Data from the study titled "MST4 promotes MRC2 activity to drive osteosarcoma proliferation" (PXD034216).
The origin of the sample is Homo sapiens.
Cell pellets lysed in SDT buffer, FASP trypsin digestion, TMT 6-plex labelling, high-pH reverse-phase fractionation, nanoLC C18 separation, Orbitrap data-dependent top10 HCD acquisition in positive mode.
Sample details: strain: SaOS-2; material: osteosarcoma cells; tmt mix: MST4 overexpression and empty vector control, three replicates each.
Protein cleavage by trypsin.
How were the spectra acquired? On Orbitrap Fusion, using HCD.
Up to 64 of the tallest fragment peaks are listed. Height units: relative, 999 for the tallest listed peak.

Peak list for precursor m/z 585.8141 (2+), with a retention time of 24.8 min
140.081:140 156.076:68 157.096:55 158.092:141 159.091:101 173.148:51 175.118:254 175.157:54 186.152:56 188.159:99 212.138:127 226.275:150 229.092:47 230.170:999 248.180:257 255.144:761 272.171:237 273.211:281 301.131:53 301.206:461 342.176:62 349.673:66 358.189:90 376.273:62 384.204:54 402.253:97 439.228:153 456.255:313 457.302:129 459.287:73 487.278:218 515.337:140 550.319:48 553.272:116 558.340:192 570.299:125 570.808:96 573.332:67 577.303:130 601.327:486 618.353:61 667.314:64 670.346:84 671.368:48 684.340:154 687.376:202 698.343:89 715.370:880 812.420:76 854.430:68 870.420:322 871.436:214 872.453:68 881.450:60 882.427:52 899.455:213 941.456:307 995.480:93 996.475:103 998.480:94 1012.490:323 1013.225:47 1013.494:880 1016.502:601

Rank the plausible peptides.
1. [+229.1629]-AWNNPSPR 0.99

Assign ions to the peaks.
y1-17 at 158.092, W immonium at 159.091, y1 at 175.118, internal-NN at 229.092, tag ion at 230.170, y2-17 at 255.144, y2 at 272.171, a1 at 273.211, internal-WN at 301.131, b1 at 301.206, y3-17 at 342.176, y4-17 at 439.228, y4 at 456.255, a2 at 459.287, y5-17 at 553.272, y5 at 570.299, a3 at 573.332, prec-17^2 at 577.303, b3 at 601.327, y6-17 at 667.314, y6 at 684.340, a4 at 687.376, b4-17 at 698.343, b4 at 715.370, b5 at 812.420, y7 at 870.420, b6-18 at 881.450, b6-17 at 882.427, b6 at 899.455